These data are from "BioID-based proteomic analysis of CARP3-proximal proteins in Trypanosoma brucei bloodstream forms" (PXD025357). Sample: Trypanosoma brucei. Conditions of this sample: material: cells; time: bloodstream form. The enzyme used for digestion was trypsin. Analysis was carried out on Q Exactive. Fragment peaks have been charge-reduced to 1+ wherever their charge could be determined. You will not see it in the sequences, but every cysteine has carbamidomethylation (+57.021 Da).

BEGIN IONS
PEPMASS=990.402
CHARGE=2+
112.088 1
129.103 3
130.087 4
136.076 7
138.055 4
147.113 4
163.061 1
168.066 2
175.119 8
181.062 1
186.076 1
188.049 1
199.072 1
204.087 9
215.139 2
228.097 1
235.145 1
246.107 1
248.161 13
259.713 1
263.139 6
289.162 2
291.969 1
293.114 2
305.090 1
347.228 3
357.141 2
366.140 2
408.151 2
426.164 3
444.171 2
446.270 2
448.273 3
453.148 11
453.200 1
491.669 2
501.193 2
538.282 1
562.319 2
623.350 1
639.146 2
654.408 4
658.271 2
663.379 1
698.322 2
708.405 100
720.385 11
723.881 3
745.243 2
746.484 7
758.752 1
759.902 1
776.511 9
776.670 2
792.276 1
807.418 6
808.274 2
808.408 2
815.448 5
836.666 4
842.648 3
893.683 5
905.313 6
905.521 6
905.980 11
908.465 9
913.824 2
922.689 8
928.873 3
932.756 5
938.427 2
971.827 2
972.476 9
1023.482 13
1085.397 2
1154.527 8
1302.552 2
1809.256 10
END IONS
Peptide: ESGTSGCM[Oxidation]MDTSGTNTVTK
P(correct): 95%
Other possibilities: n/a
PTMs: oxidation on M8; Calculated mass: 1978.7918 Da; Explained intensity: 22%; Cleavages seen: 10 of 18; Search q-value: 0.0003; From protein: Variant surface glycoprotein MITAT 1.2 (P26332); Species: Trypanosoma brucei; Precursor neutral mass: 1978.789 Da
Peaks accounted for: 1023.482 [y10], 248.161 [y2], 720.385 [y7], 908.465 [y9], 1154.527 [y11], 807.418 [y8], 147.113 [y1], 130.087 [y1-NH3], 347.228 [y3], 448.273 [y4], 129.103 [y1-H2O], 444.171 [b5-H2O], 357.141 [b4-H2O], 562.319 [y5], 501.193 [b6-H2O], 199.072 [b2-H2O], 246.107 [a3], 305.090 [SGC internal]